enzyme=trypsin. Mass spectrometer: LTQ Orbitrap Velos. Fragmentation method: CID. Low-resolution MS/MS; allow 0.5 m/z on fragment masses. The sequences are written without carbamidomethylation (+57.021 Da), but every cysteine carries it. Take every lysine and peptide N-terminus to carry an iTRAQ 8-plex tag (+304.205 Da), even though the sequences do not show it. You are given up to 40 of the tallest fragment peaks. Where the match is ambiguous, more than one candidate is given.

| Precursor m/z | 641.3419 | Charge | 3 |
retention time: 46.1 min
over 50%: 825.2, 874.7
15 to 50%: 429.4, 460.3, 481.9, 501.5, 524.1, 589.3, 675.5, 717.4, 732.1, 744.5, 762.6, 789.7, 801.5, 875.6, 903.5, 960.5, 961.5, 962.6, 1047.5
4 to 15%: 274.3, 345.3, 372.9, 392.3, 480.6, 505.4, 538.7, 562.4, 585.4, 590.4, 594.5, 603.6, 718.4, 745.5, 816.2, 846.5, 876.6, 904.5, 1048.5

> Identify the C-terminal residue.
That is arginine (R).

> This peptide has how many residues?
16 residues long.

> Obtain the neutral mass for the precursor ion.
1921.004 Da, found by subtracting 1.00728 from the m/z and multiplying the difference by 3.

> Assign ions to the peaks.
y2 = 274.3, y3 = 345.3, y4 = 460.3, y5 = 589.3, y6 = 717.4, y7 = 846.5, y8 = 903.5, y9 = 960.5, y10 = 1047.5, b1 = 392.3, b2 = 505.4, b3 = 562.4, b4 = 675.5, b5 = 762.6, b7 = 962.6, b7(2+) = 481.9, b9(2+) = 538.7, b10(2+) = 603.6, b12(2+) = 732.1, b13(2+) = 789.7, b14(2+) = 825.2, b15(2+) = 874.7, b5-H2O = 744.5, b8-H2O(2+) = 501.5, b10-H2O(2+) = 594.5, y5+i = 590.4, y6+i = 718.4, b5-H2O+i = 745.5, y8+i = 904.5, y9+i = 961.5, y10+i = 1048.5

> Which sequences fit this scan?
SLGLSLSGGEQEDAVR, 99%